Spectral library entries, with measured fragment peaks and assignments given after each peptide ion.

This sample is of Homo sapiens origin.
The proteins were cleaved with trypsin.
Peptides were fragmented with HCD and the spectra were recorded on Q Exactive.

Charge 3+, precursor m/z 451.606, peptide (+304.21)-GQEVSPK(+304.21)
101.071	35	Imm-Q
102.055	251	Imm-E
110.071	209	?
112.087	19	?
120.081	64	?
141.102	18	?
157.097	76	internal SP-CO
158.092	24	?
159.112	16	internal VS-CO
169.097	22	internal VS-H2O
173.149	18	?
175.119	47	?
183.113	52	?
185.092	25	internal SP
187.108	52	internal VS
207.643	20	?
230.170	110	?
231.653	39	?
232.177	52	?
233.180	54	?
241.082	110	?
274.188	28	?
274.690	398	y2++
276.167	32	?
298.139	40	?
305.214	173	intact tag
321.207	18	?
322.241	19	?
323.224	18	?
334.241	30	a1
335.203	18	?
361.232	24	?
362.235	386	b1
379.262	156	?
388.288	79	?
414.278	24	?
418.299	32	?
442.274	39	?
461.302	20	?
462.299	167	a2
489.290	32	?
490.294	644	b2
504.347	18	?
532.341	103	?
547.368	24	?
548.372	535	y2
573.299	80	?
574.314	25	?
590.339	23	?
591.342	263	a3
602.311	38	b3-NH3
617.393	21	y3-H2O
618.334	58	?
619.336	999	b3
635.405	125	y3
669.401	15	?
690.408	51	a4
718.405	87	b4
740.423	18	?
741.423	22	?
743.433	17	?
745.444	18	?
747.449	15	?
805.436	25	b5
Confidence: probable

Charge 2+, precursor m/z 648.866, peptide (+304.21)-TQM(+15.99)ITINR
101.071	185	Imm-Q
110.071	284	?
112.087	101	Imm-R-NH3
136.076	60	?
146.092	61	?
158.092	100	y1-NH3
159.091	68	?
175.119	427	y1
187.144	213	?
212.103	100	?
215.139	110	?
230.170	137	?
232.177	62	?
233.180	95	?
240.098	118	?
255.109	61	?
272.135	179	y2-NH3
289.161	83	y2
291.166	56	?
305.214	193	intact tag
320.089	61	?
325.186	57	?
341.181	74	?
388.286	76	?
391.004	62	?
402.245	118	y3
406.261	147	b1
451.320	240	?
457.251	124	?
503.293	71	y4
506.325	92	a2
511.263	78	?
534.320	150	b2
561.331	63	?
574.340	72	?
581.349	61	?
588.837	175	?
598.388	112	?
608.356	57	?
616.372	160	y5
616.867	999	parent-CH4SO++
676.429	113	?
681.355	94	b3
699.427	123	?
702.445	65	?
718.110	109	?
730.439	116	b4-CH4SO
813.480	87	?
827.476	105	y7-CH4SO
831.487	143	b5-CH4SO
849.347	60	?
1000.550	82	?
1003.564	73	?
1022.544	58	?
1027.562	59	?
1028.563	76	?
1054.567	154	?
1060.589	126	?
1071.591	766	?
1072.592	935	?
1077.610	680	?
1078.609	863	?
1101.592	87	?
1136.587	61	?
Confidence: secure

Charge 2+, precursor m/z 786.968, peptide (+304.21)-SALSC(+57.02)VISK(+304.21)
101.072	58	?
102.055	62	?
104.071	107	?
113.071	89	?
120.081	163	?
136.076	201	?
143.118	69	?
161.541	70	?
167.093	116	?
173.150	69	?
175.119	212	?
179.170	70	?
187.108	65	?
230.171	520	?
232.177	112	?
233.181	250	?
248.070	68	internal SC(+57.02)
248.194	65	?
256.130	63	?
305.215	490	intact tag
338.182	166	?
347.139	89	internal SC(+57.02)V
364.253	109	a1
388.289	148	?
392.247	628	b1
435.290	210	a2
445.274	87	b2-H2O
451.184	65	?
451.321	576	y1
463.284	733	b2
537.350	54	?
538.353	999	y2
548.374	202	a3
576.368	635	b3
593.221	70	?
635.405	57	a4
645.389	86	b4-H2O
646.179	63	?
651.437	499	y3
663.401	360	b4
732.424	158	?
750.505	205	y4
777.428	57	?
795.437	264	a5
805.419	220	b5-H2O
823.431	800	b5
831.490	155	?
892.396	95	?
894.506	273	a6
910.534	169	y5
921.498	58	?
922.500	845	b6
997.569	247	y6
1035.585	433	b7
1110.660	112	y7
1122.618	147	b8
1181.694	87	y8
1268.730	85	?
1343.753	65	?
1411.794	207	?
1412.795	377	?
1415.804	226	?
1416.810	289	?
1417.810	339	?
Confidence: secure

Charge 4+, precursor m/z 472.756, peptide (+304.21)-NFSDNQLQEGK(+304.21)
101.071	213	Imm-Q
102.055	114	Imm-E
103.055	47	?
115.050	34	?
120.081	999	Imm-F
172.076	31	?
185.056	28	internal SD-H2O
194.648	59	?
197.128	46	?
203.066	49	internal SD
209.055	28	?
212.066	50	?
217.097	31	?
226.082	65	?
226.163	90	y1++
230.077	118	internal DN
230.170	93	?
232.176	29	?
233.180	47	?
241.082	50	?
242.150	28	internal QL
243.109	78	internal NQ
247.104	40	?
248.193	27	?
254.674	40	y2++
261.155	31	?
295.666	47	?
299.098	30	internal SDN-H2O
304.670	29	?
305.214	291	intact tag
309.663	49	?
317.109	36	internal SDN
318.177	28	?
322.241	31	?
323.098	43	?
333.209	50	?
341.109	54	?
358.135	71	internal DNQ
374.216	26	y4-H2O++
388.287	58	?
391.262	136	a1
418.254	52	?
418.298	49	?
419.257	930	b1
432.712	36	?
445.168	26	internal SDNQ
451.320	263	y1
505.747	26	?
508.341	380	y2
538.331	139	a2
566.325	316	b2
616.362	46	?
619.372	68	y3-H2O
635.348	26	b3-H2O
636.332	25	b3-NH3
637.383	199	y3
653.357	85	b3
730.406	34	?
745.404	32	?
748.416	72	y4-NH3
750.372	25	b4-H2O
765.441	49	y4
768.384	123	b4
882.428	39	b5
Confidence: secure

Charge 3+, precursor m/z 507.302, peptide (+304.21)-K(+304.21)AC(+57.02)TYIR
101.071	129	?
102.056	102	?
104.071	69	?
110.072	231	?
112.087	138	Imm-R-NH3
113.071	83	?
115.087	90	?
116.071	137	?
120.081	247	?
136.076	710	Imm-Y
141.102	91	?
143.118	176	?
158.093	233	y1-NH3
167.082	158	?
167.093	610	?
175.119	999	y1
181.098	70	?
185.092	718	?
191.049	297	?
193.098	79	?
213.087	475	?
230.171	214	?
232.177	74	?
233.180	95	?
237.124	139	?
245.096	222	?
265.118	76	?
266.125	84	?
271.159	168	?
271.177	75	y2-NH3
305.215	255	intact tag
321.210	183	?
342.112	79	?
358.723	120	?
369.261	73	b1++
388.289	195	?
404.781	95	b2++
451.272	77	y3
451.320	504	?
484.798	95	b3++
497.267	143	?
522.357	176	?
535.322	102	b4++
538.353	156	?
565.364	78	?
609.389	110	?
679.883	104	?
680.382	332	?
682.390	154	?
682.890	252	?
693.367	70	?
783.384	121	y6
1181.599	83	?
1182.595	123	?
1192.631	86	?
1197.622	231	?
1199.620	601	?
1203.642	177	?
1205.637	157	?
1207.647	329	?
1209.659	340	?
1211.657	220	?
1228.616	98	?
1235.643	69	?
Confidence: probable